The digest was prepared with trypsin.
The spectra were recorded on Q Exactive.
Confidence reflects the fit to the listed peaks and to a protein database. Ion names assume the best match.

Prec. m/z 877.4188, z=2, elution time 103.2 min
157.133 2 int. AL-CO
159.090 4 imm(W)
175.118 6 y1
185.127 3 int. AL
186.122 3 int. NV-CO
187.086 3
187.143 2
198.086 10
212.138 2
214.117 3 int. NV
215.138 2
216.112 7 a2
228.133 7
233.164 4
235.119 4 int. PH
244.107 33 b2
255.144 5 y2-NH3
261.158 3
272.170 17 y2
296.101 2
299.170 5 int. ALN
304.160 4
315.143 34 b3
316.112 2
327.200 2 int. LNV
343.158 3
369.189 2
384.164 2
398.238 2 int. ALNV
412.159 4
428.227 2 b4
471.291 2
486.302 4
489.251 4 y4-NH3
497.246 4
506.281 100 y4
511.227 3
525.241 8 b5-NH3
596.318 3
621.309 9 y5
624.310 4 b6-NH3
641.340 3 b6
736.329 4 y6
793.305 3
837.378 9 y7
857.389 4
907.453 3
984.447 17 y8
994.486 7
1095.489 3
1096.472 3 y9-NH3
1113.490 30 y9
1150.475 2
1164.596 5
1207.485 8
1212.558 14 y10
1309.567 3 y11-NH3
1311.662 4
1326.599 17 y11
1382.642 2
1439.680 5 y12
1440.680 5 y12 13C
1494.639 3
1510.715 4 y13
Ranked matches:
* GWALNVEFTDDPHPR 99%
PTMs: none | Elemental formula: C79H112N22O24 | Calculated mass: 1752.8220 Da | Matched intensity: 77% | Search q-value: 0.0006
Likely co-fragmented peptide: LNDTFGLSSNGYPTIR (2+, m/z 877.94): b2 228.133, b3 343.158, y4 486.302, y8 907.453, y9 994.486, y11 1164.596, y12 1311.662